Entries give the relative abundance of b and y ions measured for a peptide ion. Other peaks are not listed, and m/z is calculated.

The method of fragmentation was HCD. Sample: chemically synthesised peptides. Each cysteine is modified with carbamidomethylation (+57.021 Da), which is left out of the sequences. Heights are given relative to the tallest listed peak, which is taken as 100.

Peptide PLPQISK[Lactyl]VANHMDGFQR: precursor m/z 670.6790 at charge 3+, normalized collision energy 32
175.119 100 y1
211.144 32 b2
303.178 10 y2
445.701 10 y7(2+)
450.246 4 y3
507.267 58 y4
538.241 13 y9(2+)
587.775 31 y10(2+)
622.294 29 y5
731.349 42 y12(2+)
753.335 15 y6
787.891 91 y13(2+)
851.920 12 y14(2+)
890.394 40 y7
900.446 40 y15(2+)
1004.437 12 y8
1075.474 19 y9
1174.542 24 y10

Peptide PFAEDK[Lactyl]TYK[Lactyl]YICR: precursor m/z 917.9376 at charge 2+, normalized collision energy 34
175.119 50 y1
245.128 100 b2
316.166 49 b3
445.208 30 b4
560.235 29 b5
795.877 6 y11(2+)

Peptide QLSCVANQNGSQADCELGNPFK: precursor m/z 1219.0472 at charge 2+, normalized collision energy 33
147.113 22 y1
242.150 21 b2
294.181 23 y2
329.182 100 b3

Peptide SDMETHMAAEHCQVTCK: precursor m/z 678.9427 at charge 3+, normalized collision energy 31
147.113 85 y1
203.066 41 b2
307.143 50 y2
334.107 22 b3
398.178 4 y6(2+)
408.191 58 y3
452.170 1 b8(2+)
463.149 2 b4
466.707 74 y7(2+)
487.689 6 b9(2+)
507.260 14 y4
531.229 4 y8(2+)
602.266 30 y10(2+)
620.740 17 b11(2+)
635.318 87 y5
667.786 39 y11(2+)
700.755 19 b12(2+)
701.256 25 b6
736.316 58 y12(2+)
764.784 45 b13(2+)
786.839 100 y13(2+)
795.349 44 y6
814.319 24 b14(2+)
832.296 29 b7
851.361 49 y14(2+)
864.842 26 b15(2+)
903.333 5 b8
916.881 24 y15(2+)
932.408 16 y7
974.371 20 b9
1061.450 5 y8
1103.413 18 b10
1132.487 12 y9
1203.525 19 y10
1240.472 4 b11
1334.565 13 y11

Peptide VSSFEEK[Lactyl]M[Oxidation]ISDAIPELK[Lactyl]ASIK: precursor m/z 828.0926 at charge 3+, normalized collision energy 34
147.113 18 y1
187.108 5 b2
260.197 7 y2
347.229 4 y3
418.266 7 y4
479.284 34 y8(2+)
513.726 4 b8(2+)
618.382 10 y5
731.466 14 y6
860.509 8 y7
879.409 5 b7
957.562 100 y8
1026.445 11 b8
1139.529 5 b9

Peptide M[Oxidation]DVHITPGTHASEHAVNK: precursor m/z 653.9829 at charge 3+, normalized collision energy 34
147.113 46 y1
261.156 100 y2
263.070 55 b2
360.224 27 y3
362.138 42 b3
431.261 29 y4
496.749 40 y9(2+)
499.197 55 b4
612.281 53 b5
624.310 45 y12(2+)
674.834 26 y13(2+)
696.814 36 b13(2+)
713.329 54 b6
784.395 58 y7
855.432 78 y8
1247.613 32 y12

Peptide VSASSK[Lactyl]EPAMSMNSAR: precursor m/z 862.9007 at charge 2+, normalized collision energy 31
175.119 6 y1
187.108 7 b2
246.156 3 y2
258.145 27 b3
333.188 3 y3
345.177 3 b4
432.209 2 b5
447.231 3 y4
482.721 3 y9(2+)
578.271 3 y5
632.325 2 b6
665.304 15 y6
734.332 1 y13(2+)
740.326 1 b14(2+)
761.368 4 b7
796.344 6 y7
813.367 3 y15(2+)
867.381 3 y8
964.434 100 y9
1093.476 26 y10
1293.593 12 y11
1380.625 2 y12
1467.657 7 y13
1538.694 2 y14
1625.726 1 y15

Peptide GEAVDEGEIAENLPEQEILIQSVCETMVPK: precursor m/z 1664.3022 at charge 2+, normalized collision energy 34
147.113 18 y1
187.071 32 b2
244.166 100 y2
258.108 47 b3
343.234 17 y3
357.177 10 b4
472.204 20 b5
474.274 10 y4
575.322 17 y5
601.246 34 b6
658.268 11 b7
787.310 42 b8
864.395 33 y7
900.395 26 b9
963.464 14 y8
971.432 31 b10
1050.496 44 y9
1100.474 11 b11
1178.554 53 y10
1214.517 11 b12
1291.638 24 y11
1327.601 44 b13
1404.723 24 y12

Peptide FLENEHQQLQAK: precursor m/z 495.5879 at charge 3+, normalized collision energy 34
147.113 89 y1
218.150 100 y2
261.160 39 b2
346.208 31 y3
426.738 58 y7(2+)
459.293 41 y4
491.259 9 y8(2+)
548.281 42 y9(2+)
587.351 41 y5
612.802 81 y10(2+)
669.344 73 y11(2+)
715.410 65 y6
852.469 58 y7
981.511 18 y8
1095.554 20 y9

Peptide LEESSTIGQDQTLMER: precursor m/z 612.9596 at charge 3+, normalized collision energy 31
175.119 58 y1
218.105 3 y3(2+)
243.134 100 b2
274.647 4 y4(2+)
304.162 15 y2
372.177 21 b3
435.202 57 y3
446.713 1 y7(2+)
459.209 22 b4
539.253 11 y9(2+)
546.241 8 b5
548.286 55 y4
595.795 9 y10(2+)
646.319 5 y11(2+)
647.288 15 b6
649.334 68 y5
760.372 12 b7
777.392 40 y6
817.394 9 b8
892.419 42 y7
1020.478 7 y8
1060.479 12 b10
1077.499 14 y9
1188.538 7 b11
1190.583 6 y10
1289.586 1 b12